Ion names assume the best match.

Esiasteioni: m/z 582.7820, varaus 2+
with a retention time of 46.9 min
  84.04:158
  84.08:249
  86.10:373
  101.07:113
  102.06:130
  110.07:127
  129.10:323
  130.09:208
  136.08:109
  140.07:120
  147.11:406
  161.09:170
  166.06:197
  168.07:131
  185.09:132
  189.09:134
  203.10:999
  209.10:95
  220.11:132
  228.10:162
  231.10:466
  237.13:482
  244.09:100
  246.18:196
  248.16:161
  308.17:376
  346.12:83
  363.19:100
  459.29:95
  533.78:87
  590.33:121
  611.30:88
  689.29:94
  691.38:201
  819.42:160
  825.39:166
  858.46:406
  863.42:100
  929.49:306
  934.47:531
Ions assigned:
ion	m/z
y1 +K	147.11
y2 +V	246.18
y4 +NV	459.29
y5 +M	590.33
y6 +T	691.38
y8 +DQ	934.47
b2 +TE	231.10
b3 +D	346.12
y1-H2O	129.10
y1-NH3	130.09
a2	203.10
imm. E-H2O	84.04
imm. K-NH3	84.08
imm. Q	101.07
imm. E	102.06
Likeliest peptide: TEDQTMNVVK - very strong
Modified residues: none
Formula: C47H81N13O19S
Theoretical neutral mass: 1163.5492 Da
Mass error: +0.2 ppm
Bond coverage: 7 of 9
Neutral mass: 1163.549 Da
Another precursor seems to contribute: VHAPEVAVDTK/2 at m/z 583.31, with b2 237.13, y2 248.16, b3 308.17, y3 363.19, y8 858.46, y9 929.49

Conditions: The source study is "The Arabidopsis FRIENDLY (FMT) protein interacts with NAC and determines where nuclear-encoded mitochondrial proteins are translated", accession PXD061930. Sample organism: Arabidopsis thaliana. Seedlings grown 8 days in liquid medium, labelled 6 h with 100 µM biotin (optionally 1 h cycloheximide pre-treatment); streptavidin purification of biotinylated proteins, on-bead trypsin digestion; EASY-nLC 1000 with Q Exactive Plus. Recorded for this sample: material: seedlings; time: 8 days growth, 6 h biotin labelling; medium: liquid medium; extract: streptavidin-purified biotinylated proteins, on-bead trypsin digest. Protease for the digest: trypsin. The measurements were made on Q Exactive Plus.